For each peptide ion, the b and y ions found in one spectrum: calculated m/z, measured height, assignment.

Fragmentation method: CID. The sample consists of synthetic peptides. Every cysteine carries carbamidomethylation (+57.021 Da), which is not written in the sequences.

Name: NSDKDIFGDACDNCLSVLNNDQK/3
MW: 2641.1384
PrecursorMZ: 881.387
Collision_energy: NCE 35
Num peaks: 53
275.171 40 y2
337.161 10 b6(2+)
366.188 10 y6(2+)
390.198 90 y3
410.695 10 b7(2+)
415.722 20 y7(2+)
439.206 20 b8(2+)
445.204 40 b4
459.238 20 y8(2+)
496.720 10 b9(2+)
504.241 160 y4
515.780 30 y9(2+)
532.238 50 b10(2+)
560.231 80 b5
595.795 60 y10(2+)
612.253 20 b11(2+)
618.284 689 y5
652.817 50 y11(2+)
669.767 60 b12(2+)
673.315 210 b6
710.330 120 y12(2+)
726.788 50 b13(2+)
731.368 859 y6
790.346 190 y13(2+)
806.804 200 b14(2+)
820.384 260 b7
825.864 80 y14(2+)
830.437 330 y7
863.346 999 b15(2+)
906.862 100 b16(2+)
911.888 220 y16(2+)
917.469 749 y8
956.396 320 b17(2+)
985.423 220 y17(2+)
992.432 120 b9
1012.938 480 b18(2+)
1030.553 250 y9
1041.965 20 y18(2+)
1063.469 100 b10
1069.959 110 b19(2+)
1099.478 50 y19(2+)
1126.981 140 b20(2+)
1163.526 60 y20(2+)
1184.495 90 b21(2+)
1190.583 100 y10
1221.039 90 y21(2+)
1223.500 110 b11
1248.524 130 b22(2+)
1264.555 10 y22(2+)
1304.626 50 y11
1338.527 50 b12
1419.653 50 y12
1452.570 40 b13

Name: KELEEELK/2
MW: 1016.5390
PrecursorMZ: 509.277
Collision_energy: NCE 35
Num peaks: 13
147.113 20 y1
258.145 20 b2
260.197 220 y2
371.229 50 b3
389.239 30 y3
500.271 999 b4
518.282 50 y4
629.314 40 b5
647.325 60 y5
758.357 260 b6
760.409 250 y6
871.441 140 b7
889.451 340 y7

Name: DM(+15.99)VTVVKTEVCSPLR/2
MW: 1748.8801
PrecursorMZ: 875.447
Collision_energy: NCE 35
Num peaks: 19
362.138 67 b3
463.186 133 b4
472.288 133 y4
545.290 133 y9(2+)
562.254 67 b5
632.318 200 y5
644.358 67 y11(2+)
661.323 133 b6
694.882 200 y12(2+)
731.387 333 y6
744.416 200 y13(2+)
817.934 799 y14(2+)
860.429 333 y7
961.477 999 y8
1019.508 67 b9
1089.572 799 y9
1188.641 666 y10
1287.709 133 y11
1388.757 67 y12

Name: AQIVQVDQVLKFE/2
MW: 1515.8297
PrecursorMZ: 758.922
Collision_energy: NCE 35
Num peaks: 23
295.129 320 y2
313.187 70 b3
412.255 70 b4
423.224 430 y3
536.308 140 y4
540.314 50 b5
602.832 10 y10(2+)
611.861 130 b11(2+)
635.376 80 y5
639.382 180 b6
659.374 20 y11(2+)
685.396 130 b12(2+)
763.435 10 y6
878.462 140 y7
882.468 70 b8
977.530 80 y8
981.536 310 b9
1094.620 999 b10
1105.589 150 y9
1204.657 120 y10
1222.715 559 b11
1317.741 60 y11
1369.784 20 b12

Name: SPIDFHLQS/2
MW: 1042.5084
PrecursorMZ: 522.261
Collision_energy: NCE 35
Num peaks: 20
185.092 60 b2
234.108 50 y2
242.629 30 y4(2+)
298.176 70 b3
316.164 10 y5(2+)
347.193 40 y3
373.677 10 y6(2+)
405.711 140 b7(2+)
413.203 160 b4
430.219 90 y7(2+)
469.740 999 b8(2+)
478.745 360 y8(2+)
484.251 60 y4
560.271 30 b5
631.320 140 y5
697.330 70 b6
746.347 320 y6
810.414 140 b7
859.431 220 y7
938.473 40 b8

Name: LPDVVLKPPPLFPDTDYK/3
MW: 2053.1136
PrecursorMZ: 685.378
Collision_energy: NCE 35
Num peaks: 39
211.144 26 b2
213.105 66 y3(2+)
310.176 408 y2
326.171 79 b3
369.669 105 y6(2+)
383.247 26 b7(2+)
425.239 158 b4
431.773 26 b8(2+)
443.203 118 y7(2+)
480.300 66 b9(2+)
524.308 263 b5
526.251 184 y4
528.826 53 b10(2+)
585.368 158 b11(2+)
596.798 79 y10(2+)
637.392 210 b6
641.278 53 y5
645.324 947 y11(2+)
658.902 263 b12(2+)
707.429 13 b13(2+)
709.372 316 y12(2+)
738.330 473 y6
764.942 105 b14(2+)
765.487 631 b7
815.448 999 y14(2+)
862.540 26 b8
864.982 395 y15(2+)
872.980 684 b16(2+)
885.399 197 y7
922.496 986 y16(2+)
959.592 26 b9
971.022 184 y17(2+)
998.483 53 y8
1056.645 13 b10
1095.536 79 y9
1169.729 79 b11
1192.589 39 y10
1289.641 197 y11
1316.798 92 b12

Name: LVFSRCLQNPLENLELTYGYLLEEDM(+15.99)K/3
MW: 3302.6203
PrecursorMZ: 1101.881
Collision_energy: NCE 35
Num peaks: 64
334.134 10 y5(2+)
409.175 140 y3
438.742 40 b7(2+)
447.260 20 b4
502.771 20 b8(2+)
538.218 270 y4
557.260 20 y9(2+)
559.792 20 b9(2+)
603.361 140 b5
608.319 40 b10(2+)
638.792 20 y10(2+)
664.861 60 b11(2+)
667.260 559 y5
689.316 30 y11(2+)
729.382 70 b12(2+)
745.858 50 y12(2+)
763.392 90 b6
780.344 699 y6
786.404 90 b13(2+)
810.379 110 y13(2+)
842.946 689 b14(2+)
866.921 50 y14(2+)
876.476 110 b7
893.428 709 y7
907.467 599 b15(2+)
923.943 70 y15(2+)
964.009 569 b16(2+)
988.464 180 y16(2+)
1004.535 280 b8
1014.533 719 b17(2+)
1045.006 70 y17(2+)
1056.492 529 y8
1093.532 80 y18(2+)
1113.513 999 y9
1118.578 450 b9
1124.575 250 b19(2+)
1150.554 140 y19(2+)
1206.107 609 b20(2+)
1214.583 50 y20(2+)
1215.630 30 b10
1262.649 849 b21(2+)
1271.125 50 y21(2+)
1276.577 779 y10
1319.191 959 b22(2+)
1328.714 120 b11
1351.140 40 y22(2+)
1377.624 609 y11
1383.712 729 b23(2+)
1429.191 20 y23(2+)
1448.234 500 b24(2+)
1457.757 130 b12
1472.707 100 y24(2+)
1490.708 360 y12
1505.747 140 b25(2+)
1546.241 20 y25(2+)
1571.800 40 b13
1579.265 80 b26(2+)
1619.751 290 y13
1684.884 80 b14
1732.835 20 y14
1813.927 60 b15
1846.878 60 y15
1927.011 30 b16
1975.921 20 y16